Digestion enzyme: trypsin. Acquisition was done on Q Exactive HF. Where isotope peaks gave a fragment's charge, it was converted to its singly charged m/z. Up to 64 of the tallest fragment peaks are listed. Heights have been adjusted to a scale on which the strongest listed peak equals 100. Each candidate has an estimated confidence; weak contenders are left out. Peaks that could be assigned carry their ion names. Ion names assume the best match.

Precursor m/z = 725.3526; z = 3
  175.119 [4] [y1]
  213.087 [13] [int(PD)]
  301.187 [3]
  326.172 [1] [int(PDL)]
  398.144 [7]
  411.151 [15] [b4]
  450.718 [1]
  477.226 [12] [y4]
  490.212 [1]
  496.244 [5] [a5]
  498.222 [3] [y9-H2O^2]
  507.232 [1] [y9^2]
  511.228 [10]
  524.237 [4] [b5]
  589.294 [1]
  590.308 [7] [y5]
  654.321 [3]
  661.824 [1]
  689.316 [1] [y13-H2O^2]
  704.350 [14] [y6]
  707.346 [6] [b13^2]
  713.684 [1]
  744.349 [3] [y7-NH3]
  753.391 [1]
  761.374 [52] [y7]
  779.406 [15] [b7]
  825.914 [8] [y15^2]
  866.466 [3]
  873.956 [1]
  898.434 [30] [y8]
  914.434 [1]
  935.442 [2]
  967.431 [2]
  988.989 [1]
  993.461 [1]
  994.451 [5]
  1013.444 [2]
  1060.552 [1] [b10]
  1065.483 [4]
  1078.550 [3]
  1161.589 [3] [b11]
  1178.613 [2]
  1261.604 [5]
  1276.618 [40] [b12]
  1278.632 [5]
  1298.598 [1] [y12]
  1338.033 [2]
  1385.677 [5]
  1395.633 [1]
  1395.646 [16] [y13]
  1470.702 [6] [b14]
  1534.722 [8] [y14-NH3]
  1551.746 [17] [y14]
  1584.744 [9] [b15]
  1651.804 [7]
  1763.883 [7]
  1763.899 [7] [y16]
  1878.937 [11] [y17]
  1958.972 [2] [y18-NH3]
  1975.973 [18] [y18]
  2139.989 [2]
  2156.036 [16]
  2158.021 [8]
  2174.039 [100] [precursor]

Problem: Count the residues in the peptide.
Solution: Its length is 20 residues.

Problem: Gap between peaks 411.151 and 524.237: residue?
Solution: The observed gap, 113.086, agrees with the residue mass of leucine or isoleucine (L/I), 113.084.

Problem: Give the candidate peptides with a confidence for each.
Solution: [Gln->pyro-Glu]-QSPDLVRPPSTDHGNLGNMR
P(correct): 99%
Other possibilities: none